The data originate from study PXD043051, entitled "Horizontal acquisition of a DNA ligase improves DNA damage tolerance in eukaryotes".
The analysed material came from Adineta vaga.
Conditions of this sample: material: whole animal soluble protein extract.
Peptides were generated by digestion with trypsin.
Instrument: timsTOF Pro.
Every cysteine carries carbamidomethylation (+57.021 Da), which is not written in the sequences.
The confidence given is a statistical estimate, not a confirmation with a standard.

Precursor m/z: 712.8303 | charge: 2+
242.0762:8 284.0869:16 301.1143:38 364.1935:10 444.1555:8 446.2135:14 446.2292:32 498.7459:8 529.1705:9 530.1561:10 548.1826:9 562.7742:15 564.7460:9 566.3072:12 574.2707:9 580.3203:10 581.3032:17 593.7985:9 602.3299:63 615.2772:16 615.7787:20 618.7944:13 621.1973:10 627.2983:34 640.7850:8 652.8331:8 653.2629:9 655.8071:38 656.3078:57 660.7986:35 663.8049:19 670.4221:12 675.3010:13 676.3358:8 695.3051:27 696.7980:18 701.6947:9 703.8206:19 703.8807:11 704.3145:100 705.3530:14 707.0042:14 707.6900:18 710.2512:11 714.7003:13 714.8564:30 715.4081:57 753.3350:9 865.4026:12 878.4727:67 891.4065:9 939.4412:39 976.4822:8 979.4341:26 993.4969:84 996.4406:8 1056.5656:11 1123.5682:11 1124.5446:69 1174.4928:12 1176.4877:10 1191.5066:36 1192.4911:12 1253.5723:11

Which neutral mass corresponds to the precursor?
1423.646 Da. Working: subtract the proton mass 1.00728 from the m/z, then multiply by 2.

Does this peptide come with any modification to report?
No, none.

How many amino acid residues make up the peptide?
Residue count: 12.

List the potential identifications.
NGEMDYLRPDSK, secure

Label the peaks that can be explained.
284.0869 is b_3-NH3 | 301.1143 is b_3 | 446.2292 is y_4 | 529.1705 is b_5-H2O | 530.1561 is b_5-NH3 | 562.7742 is y_9++ | 602.3299 is y_5 | 627.2983 is y_10++ | 655.8071 is y_11++ | 656.3078 is y_11++ isotope | 703.8206 is p-H2O++ | 704.3145 is p-NH3++ | 710.2512 is b_6 | 715.4081 is y_6 | 878.4727 is y_7 | 976.4822 is y_8-NH3 | 979.4341 is b_8 | 993.4969 is y_8 | 1124.5446 is y_9 | 1174.4928 is b_10-NH3 | 1191.5066 is b_10 | 1253.5723 is y_10

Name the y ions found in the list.
y4, y5, y6, y7, y8, y9, y10 and y11.

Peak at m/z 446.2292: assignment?
What appears at m/z 446.2292 is y_4, namely the last 4 residues (PDSK), charge 1+.

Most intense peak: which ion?
The ion p-NH3++ gives the peak at m/z 704.3145; it corresponds to the whole peptide after loss of ammonia.

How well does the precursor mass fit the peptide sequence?
The m/z calculates to 712.8274, so the error is +4.1 ppm.